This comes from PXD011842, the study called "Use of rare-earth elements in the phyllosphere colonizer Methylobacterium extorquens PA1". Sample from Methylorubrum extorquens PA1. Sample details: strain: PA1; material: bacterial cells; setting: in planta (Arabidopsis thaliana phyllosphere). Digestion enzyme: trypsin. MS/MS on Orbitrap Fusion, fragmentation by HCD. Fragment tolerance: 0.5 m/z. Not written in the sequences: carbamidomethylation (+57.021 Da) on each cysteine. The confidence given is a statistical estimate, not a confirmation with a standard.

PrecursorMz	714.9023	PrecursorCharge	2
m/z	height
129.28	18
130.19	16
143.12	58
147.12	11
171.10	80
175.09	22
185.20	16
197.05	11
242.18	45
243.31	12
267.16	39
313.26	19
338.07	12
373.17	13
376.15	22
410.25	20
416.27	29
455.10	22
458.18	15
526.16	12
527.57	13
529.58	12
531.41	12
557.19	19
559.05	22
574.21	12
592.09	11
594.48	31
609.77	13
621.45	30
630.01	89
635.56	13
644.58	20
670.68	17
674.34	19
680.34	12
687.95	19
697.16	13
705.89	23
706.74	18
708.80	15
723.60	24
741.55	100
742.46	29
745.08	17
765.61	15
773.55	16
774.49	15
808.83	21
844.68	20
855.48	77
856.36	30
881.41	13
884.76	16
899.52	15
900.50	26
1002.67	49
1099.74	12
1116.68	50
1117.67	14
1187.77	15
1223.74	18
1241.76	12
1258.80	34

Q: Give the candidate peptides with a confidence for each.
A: AVAANFNPLDLKR
Confidence: near certain
Runners-up: none

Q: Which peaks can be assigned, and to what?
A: 741.55 y6; 630.01 y11++; 171.10 b2; 855.48 y7; 143.12 a2; 1116.68 y9; 1002.67 y8; 242.18 b3; 1258.80 y11; 594.48 y10++; 856.36 y7 isotope; 416.27 y3; 742.46 y6 isotope; 705.89 precursor-H2O++; 559.05 y9++; 175.09 y1; 644.58 y5; 410.25 b5-NH3; 313.26 b4; 1187.77 y10; 1117.67 y9 isotope; 881.41 b9-NH3; 531.41 y4; 1241.76 y11-NH3; 574.21 b6

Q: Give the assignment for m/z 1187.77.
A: The peak at m/z 1187.77 belongs to y10, i.e. the last 10 residues (ANFNPLDLKR), charge 1+.

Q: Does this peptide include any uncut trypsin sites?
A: The enzyme failed to cut after K12, giving a count of 1.